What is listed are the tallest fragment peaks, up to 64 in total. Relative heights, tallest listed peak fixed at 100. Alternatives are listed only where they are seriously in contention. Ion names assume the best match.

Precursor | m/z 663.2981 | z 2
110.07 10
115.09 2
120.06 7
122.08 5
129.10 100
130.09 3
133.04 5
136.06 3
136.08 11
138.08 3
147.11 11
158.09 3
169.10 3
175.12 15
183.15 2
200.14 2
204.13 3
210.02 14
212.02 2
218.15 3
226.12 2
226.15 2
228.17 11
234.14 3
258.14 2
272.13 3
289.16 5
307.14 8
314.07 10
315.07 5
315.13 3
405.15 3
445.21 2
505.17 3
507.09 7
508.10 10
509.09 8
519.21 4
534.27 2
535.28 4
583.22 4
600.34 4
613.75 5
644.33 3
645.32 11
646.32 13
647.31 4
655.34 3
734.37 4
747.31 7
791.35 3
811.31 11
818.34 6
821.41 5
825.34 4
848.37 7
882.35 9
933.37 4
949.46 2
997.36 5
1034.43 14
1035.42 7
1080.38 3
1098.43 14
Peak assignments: 147.11 y1 +K; 307.14 y2 +C[Carbamidomethyl]; 583.22 y4 +M[Oxidation]E; 811.31 y6 +PM; 882.35 y7 +A; 997.36 y8 +D; 1098.43 y9 +T; 613.75 y10++ +K; 228.17 b2 +VK; 258.14 b5++ +TDA; 129.10 y1-H2O; 130.09 y1-NH3; 933.37 y8-CH4SO; 133.04 Imm-C(cam)
Sequence: VKTDAPMM[Oxidation]EC[Carbamidomethyl]K (0.90) or VKTDAPM[Oxidation]MEC[Carbamidomethyl]K (0.05)
The doubt is over which residue is modified.
PTMs: oxidation on M8 and carbamidomethylation on C10
Formula: C53H92N14O19S3
Calculated monoisotopic mass: 1324.5825 Da
Error: -0.7 ppm
Explained intensity: 42%
Bond coverage: 8 of 10
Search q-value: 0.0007
Order not fixed by the main ion series: P6-M7, M8-E9

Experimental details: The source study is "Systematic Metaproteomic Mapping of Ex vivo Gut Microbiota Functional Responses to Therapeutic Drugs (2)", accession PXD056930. Conditions of this sample: organism: human gut metagenome; material: feces (ex vivo cultured gut microbiota). The proteins underwent trypsin digestion. Which instrument and fragmentation? Orbitrap Exploris 480 and HCD.